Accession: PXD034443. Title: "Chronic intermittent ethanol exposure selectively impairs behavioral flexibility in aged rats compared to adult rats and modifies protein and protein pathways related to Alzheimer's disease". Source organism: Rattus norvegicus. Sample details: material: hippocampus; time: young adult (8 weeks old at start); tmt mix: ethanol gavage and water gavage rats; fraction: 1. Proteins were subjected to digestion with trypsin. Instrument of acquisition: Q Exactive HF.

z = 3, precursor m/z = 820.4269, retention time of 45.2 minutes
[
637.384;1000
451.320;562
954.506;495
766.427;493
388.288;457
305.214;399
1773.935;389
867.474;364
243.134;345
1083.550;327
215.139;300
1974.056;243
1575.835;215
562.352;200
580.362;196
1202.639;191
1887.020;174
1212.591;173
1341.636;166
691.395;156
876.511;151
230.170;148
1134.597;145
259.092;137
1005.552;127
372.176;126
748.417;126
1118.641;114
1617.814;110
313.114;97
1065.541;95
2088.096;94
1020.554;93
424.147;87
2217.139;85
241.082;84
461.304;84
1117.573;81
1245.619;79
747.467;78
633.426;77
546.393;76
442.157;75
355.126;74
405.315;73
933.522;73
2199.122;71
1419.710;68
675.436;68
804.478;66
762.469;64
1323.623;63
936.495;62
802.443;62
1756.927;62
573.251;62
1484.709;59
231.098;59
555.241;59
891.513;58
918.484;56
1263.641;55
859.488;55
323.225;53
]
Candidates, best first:
#1 IEENSLK[TMTpro]EEESTEGEK[TMTpro]: confident, 99%
Modified residues: a TMTpro tag on K7 and a TMTpro tag on K16
Calculated monoisotopic mass: 2458.2572 Da
Explained intensity: 73%
Cleavages seen: 14 of 15
Protein: Chromodomain-helicase-DNA-binding protein 4 (Chd4, E9PU01)
Location: 1566-1581
Observed mass: 2458.259 Da
Residues the ladder does not order: I1-E2
Fragment annotation:
[
637.384;1000 y3
451.320;562 y1
954.506;495 y6
766.427;493 y4
388.288;457 unassigned
305.214;399 tag ion
1773.935;389 y10
867.474;364 y5
243.134;345 b2
1083.550;327 y7
215.139;300 a2
1974.056;243 y12
1575.835;215 unassigned
562.352;200 y2-H2O
580.362;196 y2
1202.639;191 unassigned
1887.020;174 y11
1212.591;173 y8
1341.636;166 y9
691.395;156 int K[TMTpro]EE
876.511;151 unassigned
230.170;148 unassigned
1134.597;145 unassigned
259.092;137 int EE
1005.552;127 unassigned
372.176;126 b3
748.417;126 y4-H2O
1118.641;114 b7
1617.814;110 unassigned
313.114;97 unassigned
1065.541;95 y7-H2O
2088.096;94 y13
1020.554;93 unassigned
424.147;87 unassigned
2217.139;85 y14
241.082;84 int EE-H2O
461.304;84 unassigned
1117.573;81 unassigned
1245.619;79 unassigned
747.467;78 int NSLK[TMTpro]
633.426;77 int SLK[TMTpro]
546.393;76 int LK[TMTpro]
442.157;75 unassigned
355.126;74 unassigned
405.315;73 unassigned
933.522;73 unassigned
2199.122;71 y14-H2O
1419.710;68 unassigned
675.436;68 int LK[TMTpro]E
804.478;66 int LK[TMTpro]EE
762.469;64 int SLK[TMTpro]E
1323.623;63 y9-H2O
936.495;62 y6-H2O
802.443;62 unassigned
1756.927;62 unassigned
573.251;62 b5
1484.709;59 unassigned
231.098;59 int TE
555.241;59 b5-H2O
891.513;58 unassigned
918.484;56 unassigned
1263.641;55 unassigned
859.488;55 unassigned
323.225;53 unassigned
]